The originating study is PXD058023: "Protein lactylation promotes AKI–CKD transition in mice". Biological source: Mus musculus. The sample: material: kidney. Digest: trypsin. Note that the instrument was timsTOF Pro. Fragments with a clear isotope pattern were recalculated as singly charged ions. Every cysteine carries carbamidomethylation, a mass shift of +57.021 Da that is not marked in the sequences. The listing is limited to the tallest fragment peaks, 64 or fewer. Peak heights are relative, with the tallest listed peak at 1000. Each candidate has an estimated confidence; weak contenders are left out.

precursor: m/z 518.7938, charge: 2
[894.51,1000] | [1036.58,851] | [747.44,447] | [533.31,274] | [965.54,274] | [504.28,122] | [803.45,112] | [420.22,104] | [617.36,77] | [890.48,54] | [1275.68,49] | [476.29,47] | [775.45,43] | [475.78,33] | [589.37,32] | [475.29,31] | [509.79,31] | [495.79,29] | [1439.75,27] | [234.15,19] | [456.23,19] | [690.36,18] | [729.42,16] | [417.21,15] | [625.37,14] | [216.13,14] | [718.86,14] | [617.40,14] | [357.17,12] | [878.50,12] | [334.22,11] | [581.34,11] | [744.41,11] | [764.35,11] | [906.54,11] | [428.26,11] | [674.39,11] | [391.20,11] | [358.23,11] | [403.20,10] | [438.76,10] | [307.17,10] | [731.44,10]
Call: AAFK(+86.04)LWSK 90%
PTMs: hydroxyisobutyrylation on K4
Theoretical neutral mass: 1035.5753 Da
Precursor mass error: -2.2 ppm
Matched intensity: 89%
Bonds covered: 7 of 7
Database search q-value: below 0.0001
Precursor neutral mass: 1035.573 Da
Order not shown by the fragments: none
Annotation:
234.15 → y2
420.22 → y3
533.31 → y4
747.44 → y5
894.51 → y6
965.54 → y7
504.28 → b4
617.36 → b5
803.45 → b6
890.48 → b7
403.20 → y3-NH3
729.42 → y5-H2O
438.76 → y6-H2O 2+
589.37 → a5
775.45 → a6
509.79 → precursor-H2O 2+
1036.58 → precursor
475.29 → internal FK(+86.04)L